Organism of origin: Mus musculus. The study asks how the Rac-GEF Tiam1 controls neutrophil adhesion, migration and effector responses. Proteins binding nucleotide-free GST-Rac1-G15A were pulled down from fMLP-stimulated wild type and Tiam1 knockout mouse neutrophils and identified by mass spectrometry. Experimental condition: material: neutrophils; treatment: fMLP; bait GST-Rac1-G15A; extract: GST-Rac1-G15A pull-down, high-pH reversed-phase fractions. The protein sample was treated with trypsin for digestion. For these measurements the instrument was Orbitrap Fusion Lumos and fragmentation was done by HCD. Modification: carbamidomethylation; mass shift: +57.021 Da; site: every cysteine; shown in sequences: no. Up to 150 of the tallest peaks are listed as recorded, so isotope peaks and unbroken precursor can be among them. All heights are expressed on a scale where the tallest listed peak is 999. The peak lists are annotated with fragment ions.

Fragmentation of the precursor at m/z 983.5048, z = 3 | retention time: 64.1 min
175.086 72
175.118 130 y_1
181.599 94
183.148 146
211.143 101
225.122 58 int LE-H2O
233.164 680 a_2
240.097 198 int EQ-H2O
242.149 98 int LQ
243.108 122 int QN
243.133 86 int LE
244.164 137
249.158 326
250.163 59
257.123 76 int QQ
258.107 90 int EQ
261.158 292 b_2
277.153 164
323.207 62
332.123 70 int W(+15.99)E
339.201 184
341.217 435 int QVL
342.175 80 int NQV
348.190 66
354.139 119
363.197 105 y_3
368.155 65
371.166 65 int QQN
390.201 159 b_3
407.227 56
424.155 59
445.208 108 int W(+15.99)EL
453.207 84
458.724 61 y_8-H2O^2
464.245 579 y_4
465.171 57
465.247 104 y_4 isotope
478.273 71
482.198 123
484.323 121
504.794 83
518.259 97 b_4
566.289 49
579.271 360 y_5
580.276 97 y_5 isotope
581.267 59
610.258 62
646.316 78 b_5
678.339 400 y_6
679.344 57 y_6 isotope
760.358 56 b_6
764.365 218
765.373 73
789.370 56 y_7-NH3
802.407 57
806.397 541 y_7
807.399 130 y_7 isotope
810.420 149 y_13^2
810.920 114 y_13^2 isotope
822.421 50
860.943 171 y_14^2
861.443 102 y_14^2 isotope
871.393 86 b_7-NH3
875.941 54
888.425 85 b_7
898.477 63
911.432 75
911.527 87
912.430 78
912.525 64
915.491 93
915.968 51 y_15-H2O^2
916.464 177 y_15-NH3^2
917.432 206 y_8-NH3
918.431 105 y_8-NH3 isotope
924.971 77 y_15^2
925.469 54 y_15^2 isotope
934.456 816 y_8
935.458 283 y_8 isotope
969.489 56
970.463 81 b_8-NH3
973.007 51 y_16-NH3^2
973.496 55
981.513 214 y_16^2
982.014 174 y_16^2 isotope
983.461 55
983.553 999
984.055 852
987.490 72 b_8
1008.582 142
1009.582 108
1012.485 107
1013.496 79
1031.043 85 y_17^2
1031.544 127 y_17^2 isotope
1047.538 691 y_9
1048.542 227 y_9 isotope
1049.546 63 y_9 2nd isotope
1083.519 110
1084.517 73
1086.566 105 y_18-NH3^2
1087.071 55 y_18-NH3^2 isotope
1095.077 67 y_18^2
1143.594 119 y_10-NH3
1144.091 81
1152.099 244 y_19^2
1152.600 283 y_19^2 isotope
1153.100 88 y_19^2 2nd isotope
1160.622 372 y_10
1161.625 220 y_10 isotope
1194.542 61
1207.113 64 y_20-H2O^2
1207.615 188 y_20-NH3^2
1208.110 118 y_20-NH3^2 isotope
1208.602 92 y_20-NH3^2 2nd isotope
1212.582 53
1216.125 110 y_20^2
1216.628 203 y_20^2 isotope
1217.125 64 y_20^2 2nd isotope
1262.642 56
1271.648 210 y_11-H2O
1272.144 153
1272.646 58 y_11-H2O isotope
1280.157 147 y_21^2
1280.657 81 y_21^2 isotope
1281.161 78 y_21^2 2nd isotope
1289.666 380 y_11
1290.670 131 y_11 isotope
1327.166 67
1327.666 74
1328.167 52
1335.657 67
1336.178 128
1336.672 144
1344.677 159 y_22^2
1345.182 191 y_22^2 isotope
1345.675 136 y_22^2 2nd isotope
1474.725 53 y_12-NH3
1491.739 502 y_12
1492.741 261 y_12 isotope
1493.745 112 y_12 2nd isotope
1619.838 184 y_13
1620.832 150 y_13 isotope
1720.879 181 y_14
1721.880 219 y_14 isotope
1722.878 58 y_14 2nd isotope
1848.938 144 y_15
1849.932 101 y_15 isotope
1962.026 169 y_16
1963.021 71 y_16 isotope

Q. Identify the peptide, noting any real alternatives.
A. FLEQQNQVLQTKW(+15.99)ELLQQVDTSTR
Conf.: 90%
Other contenders: none